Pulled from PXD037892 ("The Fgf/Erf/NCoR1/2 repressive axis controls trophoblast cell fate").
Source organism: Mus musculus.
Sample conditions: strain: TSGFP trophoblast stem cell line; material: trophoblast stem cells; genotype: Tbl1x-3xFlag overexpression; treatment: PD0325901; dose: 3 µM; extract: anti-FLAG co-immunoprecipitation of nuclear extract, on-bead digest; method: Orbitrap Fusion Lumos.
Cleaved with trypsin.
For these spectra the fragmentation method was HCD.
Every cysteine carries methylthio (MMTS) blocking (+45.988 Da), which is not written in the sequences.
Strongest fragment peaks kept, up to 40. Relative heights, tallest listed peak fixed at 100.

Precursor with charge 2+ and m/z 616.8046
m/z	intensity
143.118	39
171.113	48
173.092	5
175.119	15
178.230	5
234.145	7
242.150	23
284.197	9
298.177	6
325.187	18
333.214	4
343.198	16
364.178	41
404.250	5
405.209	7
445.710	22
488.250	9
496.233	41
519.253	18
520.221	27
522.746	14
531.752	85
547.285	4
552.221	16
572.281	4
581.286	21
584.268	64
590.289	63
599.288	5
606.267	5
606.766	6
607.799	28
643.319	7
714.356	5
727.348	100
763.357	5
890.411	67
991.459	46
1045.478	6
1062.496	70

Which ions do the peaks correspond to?
143.118 → a2+
171.113 → b2+
173.092 → internal-AT
175.119 → y1+
242.150 → b3+
325.187 → b4-H2O+
343.198 → b4+
364.178 → y6++
405.209 → y3+
445.710 → y7++
488.250 → b5-H2O+
496.233 → y8++
519.253 → y4+
522.746 → y9-H2O++
531.752 → y9++
572.281 → y5-H2O+
581.286 → y10++
590.289 → y5+
607.799 → p-H2O++
643.319 → b6+
714.356 → b7+
727.348 → y6+
890.411 → y7+
991.459 → y8+
1045.478 → y9-NH3+
1062.496 → y9+

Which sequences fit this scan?
AVATYHANTER
Est. probability: 99%

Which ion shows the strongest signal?
m/z 727.348 is labelled y6+, which refers to the last 6 residues (HANTER), charge 1+.

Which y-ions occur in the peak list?
y1, y3, y4, y5, y6, y7, y8, y9 and y10.